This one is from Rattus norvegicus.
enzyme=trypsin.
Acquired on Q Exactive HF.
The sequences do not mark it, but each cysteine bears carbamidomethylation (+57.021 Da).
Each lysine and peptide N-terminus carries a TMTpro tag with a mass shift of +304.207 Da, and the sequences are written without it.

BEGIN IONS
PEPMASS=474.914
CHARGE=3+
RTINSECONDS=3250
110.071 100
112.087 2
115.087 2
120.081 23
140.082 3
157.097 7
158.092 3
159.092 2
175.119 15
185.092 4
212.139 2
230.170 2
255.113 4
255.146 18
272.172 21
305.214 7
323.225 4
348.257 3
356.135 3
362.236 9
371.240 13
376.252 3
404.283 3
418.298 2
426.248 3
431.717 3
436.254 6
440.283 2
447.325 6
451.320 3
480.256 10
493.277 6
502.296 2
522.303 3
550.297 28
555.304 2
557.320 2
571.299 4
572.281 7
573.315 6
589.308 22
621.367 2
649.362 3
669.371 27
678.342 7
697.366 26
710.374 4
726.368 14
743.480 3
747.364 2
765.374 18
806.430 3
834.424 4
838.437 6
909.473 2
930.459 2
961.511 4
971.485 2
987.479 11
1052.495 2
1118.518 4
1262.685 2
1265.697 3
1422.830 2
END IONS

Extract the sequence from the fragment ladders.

The neutral mass calculated from the precursor m/z 474.914 and charge 3+ is 1421.720 Da.

y ions read from the C-terminal end; the starting point is water plus a proton (19.018):
y1 175.119: +156.101 = R
y2 272.172: +97.053 = P
y3 371.240: +99.068 = V
y(n) 589.308: +218.068 = a gap consistent with A + M(+15.99), or M + S
y(n) 726.368: +137.060 = H
y(n) 930.459: +204.091 = a gap consistent with F + G
y(n) 987.479: +57.020 = G
Between the last y ion and the whole peptide (MH+): 435.25 = M with the terminal +304.21

In the b series, reading runs from the N-terminus and begins at a proton (1.007):
b1 436.254: +435.247 = M with the terminal +304.21
b2 493.277: +57.023 = G
b3 550.297: +57.020 = G
b4 697.366: +147.069 = F
b5 834.424: +137.058 = H
b(n) 1052.495: +218.071 = a gap consistent with A + M(+15.99), or M + S
MH+ minus water minus the last b ion: 352.22 = an unassigned stretch

Partial sequence: MGGFH<218.071>VPR.

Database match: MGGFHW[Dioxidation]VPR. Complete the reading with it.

W[Dioxidation] weighs 218.069, for the gap of 218.071.
Calculated mass 1421.720 Da; observed 1421.720 Da.

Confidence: fairly high, 90%
Peak identities:
ion	m/z
imm. H	110.07
b3	550.30
a4	669.37
b4	697.37
imm. F	120.08
y4	589.31
y2	272.17
y2-17	255.15
y1	175.12
y5	726.37
y3	371.24
y8	987.48
y4-17	572.28
intact tag	305.21
b1	436.25
b2	493.28
b5	834.42
y4-18	571.30
a5	806.43
y1-17	158.09
a3	522.30
int(HW[Dioxidation])	356.14
b6	1052.50
imm. R-17	112.09
imm. W	159.09
y7	930.46